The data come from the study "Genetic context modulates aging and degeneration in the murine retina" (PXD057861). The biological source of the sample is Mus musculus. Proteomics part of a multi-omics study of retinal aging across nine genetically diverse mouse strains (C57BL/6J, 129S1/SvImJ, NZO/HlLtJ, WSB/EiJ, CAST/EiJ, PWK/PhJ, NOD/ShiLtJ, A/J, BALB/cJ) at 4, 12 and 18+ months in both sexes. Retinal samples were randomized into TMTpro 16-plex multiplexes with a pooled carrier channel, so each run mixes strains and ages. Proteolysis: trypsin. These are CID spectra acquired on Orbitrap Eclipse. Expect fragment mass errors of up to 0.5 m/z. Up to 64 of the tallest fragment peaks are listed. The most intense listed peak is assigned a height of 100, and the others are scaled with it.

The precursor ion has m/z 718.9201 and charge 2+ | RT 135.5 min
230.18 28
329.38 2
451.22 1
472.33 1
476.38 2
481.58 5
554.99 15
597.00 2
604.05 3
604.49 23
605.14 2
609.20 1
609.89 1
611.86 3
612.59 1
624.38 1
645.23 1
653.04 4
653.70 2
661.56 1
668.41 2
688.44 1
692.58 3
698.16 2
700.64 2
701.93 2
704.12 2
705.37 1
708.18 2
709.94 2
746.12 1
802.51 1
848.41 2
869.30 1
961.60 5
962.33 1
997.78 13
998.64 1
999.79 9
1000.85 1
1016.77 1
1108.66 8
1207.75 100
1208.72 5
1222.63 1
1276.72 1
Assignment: [+304.2071]-LTLDTIFVPN, 0.75
Precursor neutral mass: 1435.826 Da
Fragment assignments: 230.18 = y2, 848.41 = b5, 961.60 = b6, 1108.66 = b7, 1207.75 = b8, 604.49 = a3, 1208.72 = b8 isotope